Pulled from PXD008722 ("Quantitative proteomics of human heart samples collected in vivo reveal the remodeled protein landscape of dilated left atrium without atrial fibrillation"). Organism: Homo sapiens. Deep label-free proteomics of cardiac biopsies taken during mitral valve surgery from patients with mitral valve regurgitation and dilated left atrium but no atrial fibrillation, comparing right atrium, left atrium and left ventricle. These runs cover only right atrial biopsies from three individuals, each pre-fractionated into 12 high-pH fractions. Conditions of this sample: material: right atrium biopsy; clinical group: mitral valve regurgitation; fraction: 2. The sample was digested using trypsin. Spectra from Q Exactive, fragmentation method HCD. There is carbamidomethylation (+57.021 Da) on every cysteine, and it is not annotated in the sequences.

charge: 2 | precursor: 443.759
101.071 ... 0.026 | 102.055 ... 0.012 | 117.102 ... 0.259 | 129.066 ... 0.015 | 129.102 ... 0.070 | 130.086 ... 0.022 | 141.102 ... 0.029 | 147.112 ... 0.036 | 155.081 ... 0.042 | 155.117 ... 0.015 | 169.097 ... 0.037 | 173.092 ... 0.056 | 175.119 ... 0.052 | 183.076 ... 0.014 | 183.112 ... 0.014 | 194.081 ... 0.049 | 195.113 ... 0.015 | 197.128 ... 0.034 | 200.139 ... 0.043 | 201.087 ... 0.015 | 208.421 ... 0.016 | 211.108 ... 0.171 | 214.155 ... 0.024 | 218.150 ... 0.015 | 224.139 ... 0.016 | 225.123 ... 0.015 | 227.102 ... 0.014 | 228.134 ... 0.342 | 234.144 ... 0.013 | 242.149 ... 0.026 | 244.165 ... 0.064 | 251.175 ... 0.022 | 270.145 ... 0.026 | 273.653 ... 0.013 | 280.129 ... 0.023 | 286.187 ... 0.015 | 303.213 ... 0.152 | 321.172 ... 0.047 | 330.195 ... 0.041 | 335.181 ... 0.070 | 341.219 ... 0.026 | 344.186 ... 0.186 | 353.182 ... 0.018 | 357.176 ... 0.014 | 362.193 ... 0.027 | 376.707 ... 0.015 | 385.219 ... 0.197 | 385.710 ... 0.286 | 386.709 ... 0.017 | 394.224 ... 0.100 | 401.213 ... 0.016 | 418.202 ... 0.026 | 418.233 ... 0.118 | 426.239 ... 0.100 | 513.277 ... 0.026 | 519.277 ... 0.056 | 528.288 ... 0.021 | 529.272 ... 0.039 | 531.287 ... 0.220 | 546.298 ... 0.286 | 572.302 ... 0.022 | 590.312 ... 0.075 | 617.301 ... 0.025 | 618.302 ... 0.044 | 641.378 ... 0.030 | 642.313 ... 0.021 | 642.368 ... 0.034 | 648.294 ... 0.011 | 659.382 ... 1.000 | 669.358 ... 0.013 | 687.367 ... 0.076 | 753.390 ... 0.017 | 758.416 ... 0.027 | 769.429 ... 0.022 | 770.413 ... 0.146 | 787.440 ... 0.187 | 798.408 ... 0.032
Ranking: {"VQLQDRK": "99%"}
Modifications: none; Explained intensity: 61%; Precursor neutral mass: 885.503 Da
Peak labels: y5 659.382 | b2 228.134 | y4 546.298 | y6-NH3^2+ 385.710 | y6-H2O^2+ 385.219 | y6 787.440 | b2-NH3 211.108 | y2 303.213 | y6-NH3 770.413 | y6^2+ 394.224 | y1-H2O 129.102 | a2 200.139 | y5^2+ 330.195 | y4-NH3 529.272 | y1 147.112 | y5-H2O 641.378 | b6-NH3^2+ 362.193 | b3 341.219 | imm. Q 101.071 | QL internal 242.149 | LQDR internal 513.277 | QL-CO internal 214.155 | y6-H2O 769.429 | y1-NH3 130.086 | y4-H2O 528.288 | y3-NH3 401.213 | y2-NH3 286.187 | LQD internal 357.176 | y4^2+ 273.653